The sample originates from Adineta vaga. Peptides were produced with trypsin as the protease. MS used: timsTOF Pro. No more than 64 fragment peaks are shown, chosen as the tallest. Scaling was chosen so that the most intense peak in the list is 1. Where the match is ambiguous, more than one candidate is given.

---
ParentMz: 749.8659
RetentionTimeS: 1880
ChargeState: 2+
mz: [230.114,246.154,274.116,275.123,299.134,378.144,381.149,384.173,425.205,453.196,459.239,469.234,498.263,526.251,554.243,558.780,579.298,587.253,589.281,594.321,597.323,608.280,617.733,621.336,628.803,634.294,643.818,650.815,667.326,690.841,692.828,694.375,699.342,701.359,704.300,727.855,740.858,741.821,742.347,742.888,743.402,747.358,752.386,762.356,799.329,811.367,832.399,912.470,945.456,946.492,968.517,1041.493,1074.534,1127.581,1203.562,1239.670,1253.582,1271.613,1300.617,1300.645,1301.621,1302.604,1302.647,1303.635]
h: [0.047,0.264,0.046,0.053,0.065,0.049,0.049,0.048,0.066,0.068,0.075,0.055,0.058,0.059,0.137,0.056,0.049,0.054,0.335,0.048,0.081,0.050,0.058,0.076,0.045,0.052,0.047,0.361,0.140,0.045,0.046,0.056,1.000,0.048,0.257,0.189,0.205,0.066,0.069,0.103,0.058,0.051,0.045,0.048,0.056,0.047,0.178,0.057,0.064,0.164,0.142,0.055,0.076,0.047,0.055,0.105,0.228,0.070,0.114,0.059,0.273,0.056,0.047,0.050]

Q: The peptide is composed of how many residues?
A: Residues: 13.

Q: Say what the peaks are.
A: 699.34 (y12++), 650.82 (y11++), 589.28 (y5), 246.15 (y2), 704.30 (y6), 1253.58 (b11), 740.86 (parent-H2O++), 832.40 (y7), 667.33 (b6), 554.24 (b5), 1300.62 (y11), 597.32 (internal-PEELK), 1074.53 (y9), 453.20 (internal-PPEE), 425.21 (b4), 526.25 (a5), 694.38 (internal-PPEELK), 1041.49 (b9), 1203.56 (y10)

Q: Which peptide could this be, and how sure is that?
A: TPPEELKDMPDAR (confidence 0.99)

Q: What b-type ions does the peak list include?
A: b4, b5, b6, b9 and b11.

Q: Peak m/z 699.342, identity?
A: The m/z 699.342 peak is y12++, meaning the last 12 residues (PPEELKDMPDAR), charge 2+.